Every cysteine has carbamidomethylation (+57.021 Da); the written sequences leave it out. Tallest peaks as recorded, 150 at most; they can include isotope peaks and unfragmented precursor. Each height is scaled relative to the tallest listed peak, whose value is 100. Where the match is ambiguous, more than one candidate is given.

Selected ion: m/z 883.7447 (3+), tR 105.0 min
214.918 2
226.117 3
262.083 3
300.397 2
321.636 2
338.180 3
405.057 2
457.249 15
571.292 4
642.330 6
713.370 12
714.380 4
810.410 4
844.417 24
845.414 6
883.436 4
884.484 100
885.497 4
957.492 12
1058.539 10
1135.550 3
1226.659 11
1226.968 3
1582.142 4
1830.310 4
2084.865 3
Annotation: y4+ at 457.25; y5+ at 571.29; y6+ at 642.33; y7+ at 713.37; y8+ at 844.42; y9+ at 957.49; y10+ at 1058.54; b3+ at 338.18; int(PQ) at 226.12; y8+ 13C at 845.41
Peptide call: SLHTTASTLDDDGNYTIMAANPQGR (confidence 90%)
Mods: none; Molecular formula: C109H173N33O42S; Mass error: -0.5 ppm; Explained intensity: 37%; Bond coverage: 8 of 24; Protein's organism: Homo sapiens; Order not fixed by the main ion series: S1-H3, T4-Y15, P22-R25

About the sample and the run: The sample is from Homo sapiens. Recorded for this sample: material: colon mucosa biopsy; clinical group: rheumatoid arthritis, gastrointestinal healthy; method: label-free LC-MS/MS, Q Exactive Plus, positive DDA. Dissociation method: HCD.